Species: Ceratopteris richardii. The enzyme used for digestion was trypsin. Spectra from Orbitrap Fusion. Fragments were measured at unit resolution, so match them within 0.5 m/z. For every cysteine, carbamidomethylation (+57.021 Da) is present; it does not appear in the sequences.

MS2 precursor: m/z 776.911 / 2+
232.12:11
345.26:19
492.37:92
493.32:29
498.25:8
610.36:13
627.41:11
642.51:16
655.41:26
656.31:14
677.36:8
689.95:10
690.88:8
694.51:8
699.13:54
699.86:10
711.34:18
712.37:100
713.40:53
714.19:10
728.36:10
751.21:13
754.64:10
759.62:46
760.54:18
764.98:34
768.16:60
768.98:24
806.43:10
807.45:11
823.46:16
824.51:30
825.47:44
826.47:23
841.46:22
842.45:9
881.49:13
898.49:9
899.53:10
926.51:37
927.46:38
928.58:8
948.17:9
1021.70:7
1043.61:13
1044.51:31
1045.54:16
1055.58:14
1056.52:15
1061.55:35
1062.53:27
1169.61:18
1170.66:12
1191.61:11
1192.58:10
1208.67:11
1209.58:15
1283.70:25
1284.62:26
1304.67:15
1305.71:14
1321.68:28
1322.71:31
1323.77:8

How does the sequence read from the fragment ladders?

A precursor at m/z 776.911 with charge 2+ means a neutral mass of 1551.807 Da.

y ions read from the C-terminal end; the starting point is water plus a proton (19.018):
y2 232.12: +213.10 = tentatively G + R, or N + V, order unknown
y3 345.26: +113.14 = L/I
y4 492.37: +147.11 = F
y5 655.41: +163.04 = Y
y6 712.37: +56.96 = G
y7 825.47: +113.10 = L/I
y8 926.51: +101.04 = T
y9 1055.58: +129.07 = E
y10 1169.61: +114.03 = N
y11 1283.70: +114.09 = N
Last y ion to MH+: 269.11 = tentatively L/I + R, order unknown

b ions in order from the N-terminus, measured from a proton (1.007):
b? 498.25: +497.24 = an open gap
b? 627.41: +129.16 = E
b? 728.36: +100.95 = T
b? 841.46: +113.10 = L/I
b? 898.49: +57.03 = G
b? 1061.55: +163.06 = Y
b? 1208.67: +147.12 = F
b? 1321.68: +113.01 = L/I
What is left from the last b ion to MH+ less water: 213.12 = tentatively G + R, or N + V, order unknown

Putting the steps together: <269.11>NNETLGYFL<213.10>. This is not a full sequence. L stands for leucine or isoleucine, which have the same mass.

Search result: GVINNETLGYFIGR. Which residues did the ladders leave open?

The gap of 269.11 is GVI, calculated 269.174.
The gap of 213.10 is GR, calculated 213.123.
The whole peptide comes to 1551.805 Da, against 1551.807 measured.

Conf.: near certain, 99%
Peak labels:
232.12  y2
345.26  y3
492.37  y4
493.32  y4 isotope
498.25  b5
610.36  b6-NH3
627.41  b6
642.51  y11++
655.41  y5
656.31  y5 isotope
699.13  y12++
711.34  b7-NH3
712.37  y6
713.40  y6 isotope
728.36  b7
768.16  parent-H2O++
807.45  y7-H2O
823.46  b8-H2O
824.51  b8-NH3
825.47  y7
826.47  y7 isotope
841.46  b8
842.45  b8 isotope
881.49  b9-NH3
898.49  b9
926.51  y8
1043.61  b10-H2O
1044.51  b10-NH3
1045.54  b10-NH3 isotope
1055.58  y9
1061.55  b10
1062.53  b10 isotope
1169.61  y10
1170.66  y10 isotope
1191.61  b11-NH3
1192.58  b11-NH3 isotope
1208.67  b11
1283.70  y11
1304.67  b12-NH3
1305.71  b12-NH3 isotope
1321.68  b12